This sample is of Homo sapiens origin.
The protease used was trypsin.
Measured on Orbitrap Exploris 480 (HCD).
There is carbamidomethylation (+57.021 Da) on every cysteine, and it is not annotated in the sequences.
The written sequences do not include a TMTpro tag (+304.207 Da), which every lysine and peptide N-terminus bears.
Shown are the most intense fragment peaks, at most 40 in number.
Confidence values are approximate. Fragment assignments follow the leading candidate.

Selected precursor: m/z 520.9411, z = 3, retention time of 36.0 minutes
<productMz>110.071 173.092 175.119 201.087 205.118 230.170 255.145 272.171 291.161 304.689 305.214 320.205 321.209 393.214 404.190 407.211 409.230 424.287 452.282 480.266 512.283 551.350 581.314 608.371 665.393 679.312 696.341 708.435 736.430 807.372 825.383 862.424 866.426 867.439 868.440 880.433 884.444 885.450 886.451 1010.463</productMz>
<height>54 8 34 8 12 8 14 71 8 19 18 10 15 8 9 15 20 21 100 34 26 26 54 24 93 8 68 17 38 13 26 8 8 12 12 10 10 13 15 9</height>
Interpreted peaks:
y1 175.119
y2 272.171
y3 409.230
y3^2 205.118
y4 480.266
y5 581.314
y5^2 291.161
y6 696.341
y7 825.383
y10 1010.463
b1 452.282
b2 551.350
b3 608.371
b4 665.393
b5 736.430
y2-17 255.145
y6-17 679.312
y7-18 807.372
y7-18^2 404.190
a1 424.287
a5 708.435
TA internal 173.092
AE internal 201.087
imm. H 110.071
cleaved tag 305.214
Peptide call: FVGGAEN(+0.98)TAHPR
Conf.: firm, 99%
Modified residues: deamidation on N7
Calculated mass: 1559.8017 Da
Intensity explained: 80%
Bonds covered: 11 of 11
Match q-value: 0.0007
Protein: Insulin-like growth factor-binding protein 5 (IGFBP5, P24593)
Neutral mass: 1559.801 Da
Residues whose order the peaks leave open: none